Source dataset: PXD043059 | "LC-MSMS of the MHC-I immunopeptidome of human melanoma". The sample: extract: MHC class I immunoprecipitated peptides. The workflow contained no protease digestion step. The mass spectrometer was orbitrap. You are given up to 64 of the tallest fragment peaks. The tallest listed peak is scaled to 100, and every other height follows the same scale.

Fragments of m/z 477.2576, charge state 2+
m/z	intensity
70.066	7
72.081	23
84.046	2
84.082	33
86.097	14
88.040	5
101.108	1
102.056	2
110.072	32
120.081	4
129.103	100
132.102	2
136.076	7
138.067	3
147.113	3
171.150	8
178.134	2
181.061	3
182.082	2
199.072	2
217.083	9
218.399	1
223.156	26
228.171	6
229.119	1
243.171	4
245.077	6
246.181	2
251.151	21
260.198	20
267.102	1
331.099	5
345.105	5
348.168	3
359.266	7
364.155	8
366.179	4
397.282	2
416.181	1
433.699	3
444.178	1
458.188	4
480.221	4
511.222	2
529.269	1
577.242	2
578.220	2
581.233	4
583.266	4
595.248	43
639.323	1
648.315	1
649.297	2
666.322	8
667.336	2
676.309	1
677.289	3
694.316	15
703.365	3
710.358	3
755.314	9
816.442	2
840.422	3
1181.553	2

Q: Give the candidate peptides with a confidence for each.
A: HIDNDVKL
Confidence in the match: very strong
Other contenders: none close

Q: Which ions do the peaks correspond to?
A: imm(V) 72.081, imm(K-NH3) 84.082, imm(L/I) 86.097, imm(D) 88.040, imm(K) 101.108, imm(H) 110.072, y1 132.102, a2 223.156, int(VK) 228.171, int(ID) 229.119, y2-NH3 243.171, b2 251.151, y2 260.198, int(DND) 345.105, b3-H2O 348.168, y3 359.266, b3 366.179, int(IDND) 458.188, b4 480.221, b5-H2O 577.242, b5-NH3 578.220, b5 595.248, a6 666.322, b6-H2O 676.309, b6-NH3 677.289, b6 694.316, y6 703.365, y7 816.442
Looks chimeric with: DEAKFPTM[Oxidation] [z=2] - b2 245.077, y2 267.102, y3 364.155, y4 511.222, y5 639.323, y6 710.358